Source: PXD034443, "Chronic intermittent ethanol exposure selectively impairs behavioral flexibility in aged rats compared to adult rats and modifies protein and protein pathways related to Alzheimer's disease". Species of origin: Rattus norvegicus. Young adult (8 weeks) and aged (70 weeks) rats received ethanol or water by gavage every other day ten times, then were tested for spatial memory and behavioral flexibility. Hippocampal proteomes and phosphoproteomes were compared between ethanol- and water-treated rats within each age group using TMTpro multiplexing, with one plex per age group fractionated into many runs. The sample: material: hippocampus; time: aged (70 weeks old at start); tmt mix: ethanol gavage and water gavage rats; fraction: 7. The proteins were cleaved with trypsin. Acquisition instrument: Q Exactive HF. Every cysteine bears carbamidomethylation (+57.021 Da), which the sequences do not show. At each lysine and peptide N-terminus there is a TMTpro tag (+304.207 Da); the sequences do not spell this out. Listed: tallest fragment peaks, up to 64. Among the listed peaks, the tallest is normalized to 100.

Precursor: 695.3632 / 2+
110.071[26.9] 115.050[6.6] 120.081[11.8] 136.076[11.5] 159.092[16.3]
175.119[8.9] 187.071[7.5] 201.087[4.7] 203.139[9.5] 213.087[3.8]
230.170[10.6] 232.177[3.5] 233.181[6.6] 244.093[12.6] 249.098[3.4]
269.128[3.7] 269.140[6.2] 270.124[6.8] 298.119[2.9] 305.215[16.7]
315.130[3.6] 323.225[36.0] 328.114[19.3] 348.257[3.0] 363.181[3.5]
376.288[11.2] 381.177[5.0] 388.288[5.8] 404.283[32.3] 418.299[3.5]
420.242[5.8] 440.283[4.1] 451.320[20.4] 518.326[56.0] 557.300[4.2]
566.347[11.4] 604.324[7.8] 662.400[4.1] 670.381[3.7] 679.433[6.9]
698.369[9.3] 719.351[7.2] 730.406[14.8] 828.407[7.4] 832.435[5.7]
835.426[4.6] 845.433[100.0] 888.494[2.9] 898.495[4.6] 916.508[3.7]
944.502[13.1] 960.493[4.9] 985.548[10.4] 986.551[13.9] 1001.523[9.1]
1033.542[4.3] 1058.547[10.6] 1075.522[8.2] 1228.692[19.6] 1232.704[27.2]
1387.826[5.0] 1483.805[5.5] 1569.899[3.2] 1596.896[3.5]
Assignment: VNPDDVGGEAL (prob. 0.99)
Mods: only the fixed ones
Elemental formula: C53[13C]7H97N13[15N]2O22
Precursor mass error: +0.7 ppm
Matched intensity: 44%
Bond coverage: 8 of 10
Neutral mass: 1388.712 Da
Annotated peaks: 203.139 y(2), 404.283 b(1), 518.326 b(2), 730.406 b(4), 845.433 b(5), 944.502 b(6), 1001.523 b(7), 1058.547 b(8), 828.407 b(5)-NH3, 376.288 a(1), 916.508 a(6), 244.093 int GGE, 315.130 int GGEA, 328.114 int PDD, 305.215 intact tag